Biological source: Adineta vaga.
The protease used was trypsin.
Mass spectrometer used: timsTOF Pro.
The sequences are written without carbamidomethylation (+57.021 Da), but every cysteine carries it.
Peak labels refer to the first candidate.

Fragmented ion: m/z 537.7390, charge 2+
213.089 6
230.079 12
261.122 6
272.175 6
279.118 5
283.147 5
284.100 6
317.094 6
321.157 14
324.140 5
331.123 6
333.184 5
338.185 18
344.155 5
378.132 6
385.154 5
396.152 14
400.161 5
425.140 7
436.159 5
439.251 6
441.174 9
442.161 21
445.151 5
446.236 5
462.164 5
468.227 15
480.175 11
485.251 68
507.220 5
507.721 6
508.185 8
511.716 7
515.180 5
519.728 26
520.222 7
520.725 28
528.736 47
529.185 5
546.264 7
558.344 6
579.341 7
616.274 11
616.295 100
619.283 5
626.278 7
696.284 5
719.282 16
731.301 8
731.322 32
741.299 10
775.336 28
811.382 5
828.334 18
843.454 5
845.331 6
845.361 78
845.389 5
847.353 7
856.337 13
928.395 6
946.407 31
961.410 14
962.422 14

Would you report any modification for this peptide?
Modifications to report: none.

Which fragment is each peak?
{"y2+": 338.19, "y3+": 485.25, "y4+": 616.30, "y5+": 731.32, "y6+": 845.36, "y7+": 946.41, "b3+": 344.16, "y2-NH3+": 321.16, "y3-NH3+": 468.23, "y6-NH3+": 828.33, "y7-H2O+": 928.40, "b2-NH3+": 213.09, "b4-H2O+": 441.17, "b4-NH3+": 442.16, "b6-H2O+": 719.28, "parent-H2O++": 528.74, "internal ND": 230.08, "internal MF": 279.12, "internal TND": 331.12, "internal TNDM": 462.16, "internal NDMF": 508.19}

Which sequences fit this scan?
QTNDMFYR [confident, 99%]

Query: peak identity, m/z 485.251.
m/z 485.251 is identified as y3+, representing the last 3 residues (FYR), charge 1+.